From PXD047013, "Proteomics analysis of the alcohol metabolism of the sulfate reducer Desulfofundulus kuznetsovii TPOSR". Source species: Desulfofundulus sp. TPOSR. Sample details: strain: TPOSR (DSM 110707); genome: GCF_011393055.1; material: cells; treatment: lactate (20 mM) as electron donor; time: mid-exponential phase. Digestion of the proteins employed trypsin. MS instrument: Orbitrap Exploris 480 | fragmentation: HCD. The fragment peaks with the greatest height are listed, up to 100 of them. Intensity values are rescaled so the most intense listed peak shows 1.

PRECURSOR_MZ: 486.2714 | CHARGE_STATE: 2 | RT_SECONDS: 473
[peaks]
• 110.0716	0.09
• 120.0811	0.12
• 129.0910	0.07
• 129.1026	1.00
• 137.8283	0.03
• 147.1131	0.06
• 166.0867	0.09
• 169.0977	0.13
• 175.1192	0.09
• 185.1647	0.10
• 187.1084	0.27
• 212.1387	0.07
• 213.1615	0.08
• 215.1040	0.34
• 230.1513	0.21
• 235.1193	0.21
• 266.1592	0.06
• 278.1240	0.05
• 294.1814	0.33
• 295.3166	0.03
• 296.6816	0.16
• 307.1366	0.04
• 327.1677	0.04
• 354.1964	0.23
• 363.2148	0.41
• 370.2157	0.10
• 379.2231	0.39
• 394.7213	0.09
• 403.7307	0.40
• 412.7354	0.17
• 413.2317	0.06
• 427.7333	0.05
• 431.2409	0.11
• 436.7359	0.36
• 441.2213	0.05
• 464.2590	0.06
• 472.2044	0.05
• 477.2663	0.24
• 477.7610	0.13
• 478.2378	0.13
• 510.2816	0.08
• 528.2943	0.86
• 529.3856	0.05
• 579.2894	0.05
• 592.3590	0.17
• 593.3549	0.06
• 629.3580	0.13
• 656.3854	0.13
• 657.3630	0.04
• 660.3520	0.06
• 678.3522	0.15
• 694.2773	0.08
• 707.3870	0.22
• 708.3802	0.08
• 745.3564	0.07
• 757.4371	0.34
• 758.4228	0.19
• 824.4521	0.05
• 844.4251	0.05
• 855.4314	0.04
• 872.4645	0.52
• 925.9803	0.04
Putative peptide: VDTKPHKF
How sure: 0.99
Lower-ranked matches: nothing close
PTMs: none | Monoisotopic mass: 970.5236 Da | Share of listed intensity explained: 63% | Bond coverage: 7 of 7 | Termini: one end was not made by the enzyme
Fragment matches:
110.0716  imm. H
120.0811  imm. F
166.0867  y1
187.1084  a2
212.1387  internal TK-H2O
215.1040  b2
230.1513  internal TK
235.1193  internal PH
266.1592  internal HK
294.1814  y2
363.2148  internal KPH
370.2157  y6-H2O(2+)
379.2231  y6(2+)
394.7213  b7-H2O(2+)
403.7307  b7(2+)
413.2317  y3-H2O
427.7333  y7-H2O(2+)
431.2409  y3
436.7359  y7(2+)
464.2590  internal TKPH
477.2663  precursor-H2O(2+)
477.7610  precursor-NH3(2+)
510.2816  y4-H2O
528.2943  y4
656.3854  y5
660.3520  b6-H2O
678.3522  b6
757.4371  y6
855.4314  y7-NH3
872.4645  y7